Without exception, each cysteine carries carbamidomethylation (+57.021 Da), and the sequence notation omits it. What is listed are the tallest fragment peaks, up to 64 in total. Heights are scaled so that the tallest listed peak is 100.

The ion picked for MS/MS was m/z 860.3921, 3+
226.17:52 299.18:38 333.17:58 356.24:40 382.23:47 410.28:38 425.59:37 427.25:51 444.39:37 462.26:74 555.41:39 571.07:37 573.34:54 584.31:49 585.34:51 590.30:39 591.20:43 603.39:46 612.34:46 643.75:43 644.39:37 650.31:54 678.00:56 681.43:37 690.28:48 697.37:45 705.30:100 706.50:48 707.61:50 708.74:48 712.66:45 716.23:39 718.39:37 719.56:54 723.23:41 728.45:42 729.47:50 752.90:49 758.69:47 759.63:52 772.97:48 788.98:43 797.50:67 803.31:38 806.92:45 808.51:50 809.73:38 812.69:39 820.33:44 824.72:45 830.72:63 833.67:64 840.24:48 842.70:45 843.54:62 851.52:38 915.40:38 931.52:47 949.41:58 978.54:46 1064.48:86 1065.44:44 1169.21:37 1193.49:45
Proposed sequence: KNLAKPGVTSTSDSEDEDDQEGEK
P(correct): 99%
Lower-ranked matches: none found
Mods: none | Monoisotopic mass: 2578.1518 Da | Error: +1.0 ppm | Cleavages seen: 14 of 23 | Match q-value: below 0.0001 | Source protein: PC4 and SFRS1-interacting protein (Psip1, Q99JF8) | Organism: Mus musculus | Measured neutral mass: 2578.154 Da | Stretches of unproven order: K1-N2, P6-V8, T9-D13, G22-K24
Peak labels:
333.17,y3
356.24,b3
427.25,b4
462.26,y4
555.41,b5
590.30,y5
650.31,b13(2+)
705.30,y6
706.50,y6 iso1
758.69,b15(2+)
808.51,b8
820.33,y7
949.41,y8
1064.48,y9
1065.44,y9 iso1
1169.21,y22(2+)
1193.49,y10

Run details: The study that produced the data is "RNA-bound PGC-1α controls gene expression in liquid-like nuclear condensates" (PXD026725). The origin of the sample is Mus musculus. The study asks how the C-terminal domain of the transcriptional coactivator PGC-1α binds RNA and assembles protein complexes in muscle cells. Recombinant His-tagged PGC-1α CTD was used to pull down interacting proteins from C2C12 myotube nuclear extracts, with or without RNase treatment, against no-bait controls; TMT proteomics was also performed. Digest: trypsin. Low-resolution MS/MS; allow 0.5 m/z on fragment masses.